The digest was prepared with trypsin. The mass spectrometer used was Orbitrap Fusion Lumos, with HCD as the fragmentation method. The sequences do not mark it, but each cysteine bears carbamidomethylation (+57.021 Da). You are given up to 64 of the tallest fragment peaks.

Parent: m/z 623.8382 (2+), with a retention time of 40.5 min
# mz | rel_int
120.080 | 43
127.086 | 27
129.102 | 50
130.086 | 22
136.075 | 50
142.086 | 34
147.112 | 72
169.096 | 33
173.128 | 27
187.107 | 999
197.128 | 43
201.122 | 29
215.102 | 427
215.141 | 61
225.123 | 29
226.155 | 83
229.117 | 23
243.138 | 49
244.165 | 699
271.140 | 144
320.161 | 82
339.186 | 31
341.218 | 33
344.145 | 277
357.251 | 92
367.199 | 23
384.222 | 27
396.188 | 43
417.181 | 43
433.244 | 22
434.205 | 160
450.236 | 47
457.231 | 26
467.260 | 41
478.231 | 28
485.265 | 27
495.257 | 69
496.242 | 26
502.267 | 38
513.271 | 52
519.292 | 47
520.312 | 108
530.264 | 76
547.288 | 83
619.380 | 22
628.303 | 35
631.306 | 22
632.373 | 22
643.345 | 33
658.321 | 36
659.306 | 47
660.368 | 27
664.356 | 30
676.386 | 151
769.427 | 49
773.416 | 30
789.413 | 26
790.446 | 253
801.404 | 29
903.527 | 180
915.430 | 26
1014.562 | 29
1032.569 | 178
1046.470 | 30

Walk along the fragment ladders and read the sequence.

Precursor m/z 623.8382 at 2+ works out to 1245.662 Da neutral mass.

Starting from water plus a proton (19.018), the y series reads from the C-terminus:
y1 147.112: +128.094 = K
y2 244.165: +97.053 = P
y3 357.251: +113.086 = L/I
y4 520.312: +163.061 = Y
y5 619.380: +99.068 = V
y7 790.446: +171.066 = tentatively G + N, order unknown
y8 903.527: +113.081 = L/I
y9 1032.569: +129.042 = E
Remainder from the last y ion to MH+: 214.10 = tentatively D + V, order unknown

b ladder as read from the N-terminus, with a proton (1.007) as the base:
b2 215.102: +214.095 = tentatively D + V, order unknown
b3 344.145: +129.043 = E
b4 457.231: +113.086 = L/I

Together the steps give [214.095 Da]EL[171.066 Da]VYLPK, with each open stretch written as its mass. L is written for L/I.

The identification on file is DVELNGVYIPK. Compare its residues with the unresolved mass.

Gap 214.095 -> DV (214.095)
Gap 171.066 -> NG (171.064)
The peptide's calculated mass is 1245.661 Da.

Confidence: 99%
Peak annotations:
ion	m/z
y1-H2O	129.102
y1-NH3	130.086
imm(Y)	136.075
y1	147.112
a2	187.107
internal VE-CO	201.122
b2	215.102
y2-H2O	226.155
internal VE	229.117
y2	244.165
internal NGV	271.140
internal GVY	320.161
b3	344.145
y3	357.251
internal LNGV	384.222
internal GVYI	433.244
internal NGVY	434.205
b4	457.231
y4	520.312
y5	619.380
y7-NH3	773.416
y7	790.446
y8	903.527
y9-H2O	1014.562
y9	1032.569